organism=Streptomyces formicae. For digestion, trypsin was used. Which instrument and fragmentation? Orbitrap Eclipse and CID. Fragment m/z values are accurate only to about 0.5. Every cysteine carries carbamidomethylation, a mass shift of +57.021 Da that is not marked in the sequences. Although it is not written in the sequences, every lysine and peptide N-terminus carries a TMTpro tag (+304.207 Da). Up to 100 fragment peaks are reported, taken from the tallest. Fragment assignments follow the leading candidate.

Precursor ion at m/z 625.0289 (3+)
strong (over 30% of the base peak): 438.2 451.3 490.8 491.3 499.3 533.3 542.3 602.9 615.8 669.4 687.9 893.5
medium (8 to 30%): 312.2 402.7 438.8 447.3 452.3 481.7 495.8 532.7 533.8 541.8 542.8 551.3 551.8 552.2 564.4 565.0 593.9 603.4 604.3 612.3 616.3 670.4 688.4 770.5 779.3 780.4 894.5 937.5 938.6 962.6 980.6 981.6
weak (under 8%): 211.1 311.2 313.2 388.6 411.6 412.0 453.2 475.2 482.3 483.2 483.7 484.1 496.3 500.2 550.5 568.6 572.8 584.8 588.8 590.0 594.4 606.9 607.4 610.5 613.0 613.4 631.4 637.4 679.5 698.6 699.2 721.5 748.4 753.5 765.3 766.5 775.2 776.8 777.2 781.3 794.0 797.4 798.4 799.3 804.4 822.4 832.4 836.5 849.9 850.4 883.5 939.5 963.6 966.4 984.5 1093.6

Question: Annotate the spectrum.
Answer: y4 (499.3), y5 (612.3), y6 (669.4), y7 (770.5), y8 (883.5), y9 (980.6), y9^2 (490.8), b4 (721.5), b5 (822.4), b6 (893.5), b7^2 (495.8), b9^2 (602.9), b10^2 (631.4), b11^2 (687.9), b9-H2O^2 (593.9), y4 iso1 (500.2), y6 iso1 (670.4), b6 iso1 (894.5), y9 iso1 (981.6)

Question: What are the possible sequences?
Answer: {"TISDTAPLTGLPNLR": "99%"}

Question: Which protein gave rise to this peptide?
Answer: NACHT domain-containing protein (KY5_6371, A0A291QI41), residues 872 to 886.

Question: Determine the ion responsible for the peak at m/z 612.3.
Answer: Ion: y5. m/z: 612.3. Corresponds to the last 5 residues (LPNLR), charge 1+.